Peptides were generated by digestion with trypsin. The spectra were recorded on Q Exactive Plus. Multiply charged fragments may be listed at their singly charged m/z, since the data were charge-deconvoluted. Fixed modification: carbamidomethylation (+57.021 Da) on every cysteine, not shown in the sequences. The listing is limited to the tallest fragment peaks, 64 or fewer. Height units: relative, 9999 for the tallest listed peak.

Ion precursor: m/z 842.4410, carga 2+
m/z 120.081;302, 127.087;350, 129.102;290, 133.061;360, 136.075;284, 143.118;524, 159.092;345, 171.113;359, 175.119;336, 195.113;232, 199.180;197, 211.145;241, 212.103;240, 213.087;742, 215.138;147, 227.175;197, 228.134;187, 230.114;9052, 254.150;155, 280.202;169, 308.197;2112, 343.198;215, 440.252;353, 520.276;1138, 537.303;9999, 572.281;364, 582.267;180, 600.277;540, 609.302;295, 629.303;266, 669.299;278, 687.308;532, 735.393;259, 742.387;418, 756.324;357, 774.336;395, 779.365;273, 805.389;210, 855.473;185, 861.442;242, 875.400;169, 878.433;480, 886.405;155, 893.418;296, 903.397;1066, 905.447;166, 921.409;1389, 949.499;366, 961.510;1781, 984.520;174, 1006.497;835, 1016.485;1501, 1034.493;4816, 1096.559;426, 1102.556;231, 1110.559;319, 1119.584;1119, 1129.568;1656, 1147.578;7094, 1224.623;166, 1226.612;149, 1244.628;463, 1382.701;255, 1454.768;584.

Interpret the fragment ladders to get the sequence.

The precursor has m/z 842.4410 and charge 2+, which gives a neutral mass of 1682.867 Da.

Beginning at water plus a proton (19.018), read the y ions from the C-terminus:
y1 133.061: +114.043 = N
y2 230.114: +97.053 = P
y3 343.198: +113.084 = L/I
y4 440.252: +97.054 = P
y5 537.303: +97.051 = P
Step from the last y ion to MH+: 1146.57 = a gap, not read here

Stepping through the b ions from the N-terminus, beginning from a proton (1.007):
b? 600.277: +599.270 = a gap, not read here
b? 687.308: +87.031 = S
b? 774.336: +87.028 = S
b? 921.409: +147.073 = F
b? 1034.493: +113.084 = L/I
b? 1147.578: +113.085 = L/I
b? 1244.628: +97.050 = P
b? 1454.768: +210.140 = a gap consistent with L/I + P
Subtracting water and the last b ion from MH+: 211.10 = a gap consistent with N + P

So far the sequence reads <gap 599.270>SSFLLPPLPN, with masses in place of the unread parts. Any L could be I.

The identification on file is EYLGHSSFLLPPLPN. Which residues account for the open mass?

599.270 = EYLGH (calculated 599.270)
The whole peptide comes to 1682.867 Da, against 1682.867 measured.

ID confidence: very strong, 99%
Identified fragments: 120.081 is imm. F; 133.061 is y1; 136.075 is imm. Y; 143.118 is internal-LG-CO; 171.113 is internal-LG; 195.113 is internal-PP; 199.180 is internal-LL-CO; 211.145 is internal-LP; 212.103 is y2-H2O; 213.087 is y2-NH3; 227.175 is internal-LL; 230.114 is y2; 308.197 is internal-LPP; 343.198 is y3; 440.252 is y4; 520.276 is y5-NH3; 537.303 is y5; 572.281 is a5; 582.267 is b5-H2O; 600.277 is b5; 669.299 is b6-H2O; 687.308 is b6; 756.324 is b7-H2O; 774.336 is b7; 893.418 is a8; 903.397 is b8-H2O; 921.409 is b8; 1006.497 is a9; 1016.485 is b9-H2O; 1034.493 is b9; 1119.584 is a10; 1129.568 is b10-H2O; 1147.578 is b10; 1226.612 is b11-H2O; 1244.628 is b11; 1454.768 is b13